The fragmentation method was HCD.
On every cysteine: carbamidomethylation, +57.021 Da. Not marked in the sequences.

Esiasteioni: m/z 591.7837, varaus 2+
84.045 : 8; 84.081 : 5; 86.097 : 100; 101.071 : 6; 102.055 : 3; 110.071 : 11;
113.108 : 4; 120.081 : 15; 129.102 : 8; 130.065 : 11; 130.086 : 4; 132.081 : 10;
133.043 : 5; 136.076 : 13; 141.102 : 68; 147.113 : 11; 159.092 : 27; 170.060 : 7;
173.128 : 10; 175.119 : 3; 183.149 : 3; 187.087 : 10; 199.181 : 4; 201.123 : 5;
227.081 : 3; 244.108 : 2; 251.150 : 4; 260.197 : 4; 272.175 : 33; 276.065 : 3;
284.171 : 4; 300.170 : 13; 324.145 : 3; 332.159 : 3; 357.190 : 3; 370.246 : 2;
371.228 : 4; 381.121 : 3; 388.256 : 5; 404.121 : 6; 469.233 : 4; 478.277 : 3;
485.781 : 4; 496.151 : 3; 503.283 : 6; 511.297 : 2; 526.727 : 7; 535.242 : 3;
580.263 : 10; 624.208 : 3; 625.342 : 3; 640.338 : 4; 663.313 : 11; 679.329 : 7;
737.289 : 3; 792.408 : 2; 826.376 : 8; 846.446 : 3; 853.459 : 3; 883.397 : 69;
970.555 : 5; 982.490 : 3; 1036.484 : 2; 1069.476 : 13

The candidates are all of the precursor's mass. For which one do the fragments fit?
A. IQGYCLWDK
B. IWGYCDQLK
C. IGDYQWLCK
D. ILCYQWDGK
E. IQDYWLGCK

Select B (IWGYCDQLK). Totals of matched b and y ions: 3 for A, 12 for B, 3 for C, 3 for D and 4 for E.

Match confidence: 0.99
Fragment ions: {"147.113": "y1", "260.197": "y2", "388.256": "y3", "503.283": "y4", "663.313": "y5", "332.159": "y5++", "826.376": "y6", "883.397": "y7", "1069.476": "y8", "535.242": "y8++", "300.170": "b2", "357.190": "b3", "129.102": "y1-H2O", "130.086": "y1-NH3", "370.246": "y3-H2O", "371.228": "y3-NH3", "526.727": "y8-NH3++", "272.175": "a2", "244.108": "int. WG", "276.065": "int. CD", "381.121": "int. GYC", "404.121": "int. CDQ", "496.151": "int. GYCD", "84.045": "immonium Q-NH3", "84.081": "immonium K-NH3", "86.097": "immonium L/I", "101.071": "immonium Q", "133.043": "immonium C(cam)", "136.076": "immonium Y", "159.092": "immonium W"}
Likely interfering peptide: HWQQVLEDINVQHK [z=3] - y2 284.171, b2 324.145, y4 511.297, b4 580.263, y5 625.342, b5 679.329, y8 982.490, b8 1036.484